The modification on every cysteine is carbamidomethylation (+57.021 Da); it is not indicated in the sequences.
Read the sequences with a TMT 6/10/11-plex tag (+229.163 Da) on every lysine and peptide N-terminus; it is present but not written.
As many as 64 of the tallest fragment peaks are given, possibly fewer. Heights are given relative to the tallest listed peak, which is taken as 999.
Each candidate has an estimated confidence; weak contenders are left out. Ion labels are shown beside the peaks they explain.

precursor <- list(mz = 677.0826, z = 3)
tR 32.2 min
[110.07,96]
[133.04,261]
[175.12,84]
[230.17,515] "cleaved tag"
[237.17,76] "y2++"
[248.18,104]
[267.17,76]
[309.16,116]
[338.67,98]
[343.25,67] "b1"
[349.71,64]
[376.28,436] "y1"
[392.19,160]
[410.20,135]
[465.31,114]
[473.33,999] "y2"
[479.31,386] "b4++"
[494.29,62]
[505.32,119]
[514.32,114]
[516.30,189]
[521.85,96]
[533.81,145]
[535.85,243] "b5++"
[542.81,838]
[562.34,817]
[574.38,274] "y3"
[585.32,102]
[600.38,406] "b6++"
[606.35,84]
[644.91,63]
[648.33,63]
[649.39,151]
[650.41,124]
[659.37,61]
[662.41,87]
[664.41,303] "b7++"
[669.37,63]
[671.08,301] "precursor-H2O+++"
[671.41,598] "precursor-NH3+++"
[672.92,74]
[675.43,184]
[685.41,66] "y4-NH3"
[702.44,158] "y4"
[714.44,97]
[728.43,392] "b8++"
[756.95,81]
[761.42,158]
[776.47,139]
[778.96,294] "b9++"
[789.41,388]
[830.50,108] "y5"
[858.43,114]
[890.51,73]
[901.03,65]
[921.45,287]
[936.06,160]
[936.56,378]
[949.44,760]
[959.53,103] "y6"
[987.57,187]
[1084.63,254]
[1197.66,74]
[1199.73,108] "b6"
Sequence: LKQEIEQQTPK
Estimated probability: 0.99
Other possibilities: none in contention
Modifications: only the fixed ones
Elemental formula: C82[13C]12H160N19[15N]3O26
Precursor error: +3.5 ppm
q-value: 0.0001
Measured neutral mass: 2028.226 Da
Stretches of unproven order: K2-E4

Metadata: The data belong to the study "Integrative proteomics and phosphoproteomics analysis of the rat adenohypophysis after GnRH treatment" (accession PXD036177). The sample comes from Rattus norvegicus. Experimental condition: material: adenohypophysis; multiplexed conditions: negative control and GnRH (gonadorelin) treated. Protein digestion was performed with trypsin. The measurements used Q Exactive HF as the mass spectrometer and HCD for fragmentation.